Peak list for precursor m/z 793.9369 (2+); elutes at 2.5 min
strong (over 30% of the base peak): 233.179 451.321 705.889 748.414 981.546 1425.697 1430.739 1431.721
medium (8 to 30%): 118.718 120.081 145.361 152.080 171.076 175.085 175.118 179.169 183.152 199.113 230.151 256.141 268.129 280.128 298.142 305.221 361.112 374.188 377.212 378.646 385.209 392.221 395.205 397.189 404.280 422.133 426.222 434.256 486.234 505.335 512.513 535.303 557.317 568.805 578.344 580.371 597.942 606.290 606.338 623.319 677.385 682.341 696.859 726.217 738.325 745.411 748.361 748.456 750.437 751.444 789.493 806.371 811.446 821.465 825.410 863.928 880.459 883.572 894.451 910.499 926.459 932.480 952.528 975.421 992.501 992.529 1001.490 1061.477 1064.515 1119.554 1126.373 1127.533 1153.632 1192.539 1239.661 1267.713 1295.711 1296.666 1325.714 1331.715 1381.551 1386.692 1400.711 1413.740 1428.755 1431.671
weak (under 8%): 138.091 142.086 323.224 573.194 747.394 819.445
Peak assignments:
ion	m/z
b5	748.41
y6	981.55
y1	451.32
b1	434.26
b4	677.39
b3	606.34
y5	910.50
a3	578.34
y4-18	821.47
y8	1153.63
y8-17^2	568.81
y2	580.37
b2	535.30
Rank 1: [+304.2071]-ETAAAC[+57.0215]VEK[+304.2071], 99%
Modified residues: a TMTpro tag on the N-terminus, carbamidomethylation on C6 and a TMTpro tag on K9
Precursor error: -2.4 ppm
Backbone bonds with an ion: 7 of 8
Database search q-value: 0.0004
Protein match: Translin (TSN, Q15631)
Protein positions: 220-228
Protein's organism: Homo sapiens
Order taken from the database: C6-V7

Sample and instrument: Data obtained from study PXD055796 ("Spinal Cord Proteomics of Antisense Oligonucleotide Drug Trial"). Organism: Homo sapiens. Experimental condition: run type: fraction series; material: spinal cord tissue; extract: high-pH reversed-phase peptide fraction; fraction: 58. Proteins were cut into peptides with trypsin. Mass spectrometer: Orbitrap Astral. Fragmentation method: HCD.